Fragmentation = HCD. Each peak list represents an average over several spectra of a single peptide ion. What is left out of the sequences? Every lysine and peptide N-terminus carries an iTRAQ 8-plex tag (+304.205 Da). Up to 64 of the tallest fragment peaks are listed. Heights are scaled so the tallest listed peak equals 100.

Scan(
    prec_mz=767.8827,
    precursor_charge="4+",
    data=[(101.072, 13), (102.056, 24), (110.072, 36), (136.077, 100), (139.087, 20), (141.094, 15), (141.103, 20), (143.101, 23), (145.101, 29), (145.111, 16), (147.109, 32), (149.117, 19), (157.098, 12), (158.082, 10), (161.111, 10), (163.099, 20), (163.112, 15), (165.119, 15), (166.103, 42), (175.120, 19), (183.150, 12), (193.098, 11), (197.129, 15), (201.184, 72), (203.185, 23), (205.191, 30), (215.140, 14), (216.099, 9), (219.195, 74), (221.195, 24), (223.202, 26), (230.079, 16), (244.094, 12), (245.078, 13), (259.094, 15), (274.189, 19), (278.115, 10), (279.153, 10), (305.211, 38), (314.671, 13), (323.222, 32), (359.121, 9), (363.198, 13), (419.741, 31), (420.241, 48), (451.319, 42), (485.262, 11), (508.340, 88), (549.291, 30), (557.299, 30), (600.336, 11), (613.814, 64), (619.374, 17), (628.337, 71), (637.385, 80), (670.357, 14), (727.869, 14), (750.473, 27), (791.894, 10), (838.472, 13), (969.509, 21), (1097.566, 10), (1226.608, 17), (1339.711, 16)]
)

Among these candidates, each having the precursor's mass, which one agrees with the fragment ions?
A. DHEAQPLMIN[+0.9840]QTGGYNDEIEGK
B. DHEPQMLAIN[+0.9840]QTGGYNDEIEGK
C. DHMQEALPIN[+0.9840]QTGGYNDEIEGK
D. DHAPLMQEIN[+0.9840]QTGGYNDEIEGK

Pick D, DHAPLMQEIN[+0.9840]QTGGYNDEIEGK.

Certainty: strong
Fragment assignments:
451.32 y(1)
508.34 y(2)
637.39 y(3)
750.47 y(4)
420.24 b(1)
557.30 b(2)
279.15 b(2)++
628.34 b(3)
314.67 b(3)++
363.20 b(4)++
838.47 b(5)
419.74 b(5)++
969.51 b(6)
485.26 b(6)++
1097.57 b(7)
549.29 b(7)++
1226.61 b(8)
613.81 b(8)++
1339.71 b(9)
670.36 b(9)++
727.87 b(10)++
791.89 b(11)++
619.37 y(3)-H2O
600.34 a(3)
216.10 int TGG
230.08 int ND
244.09 int N[+0.9840]Q
245.08 int DE
278.12 int YN
359.12 int NDE
101.07 imm. Q
102.06 imm. E
110.07 imm. H
136.08 imm. Y
305.21 cleaved tag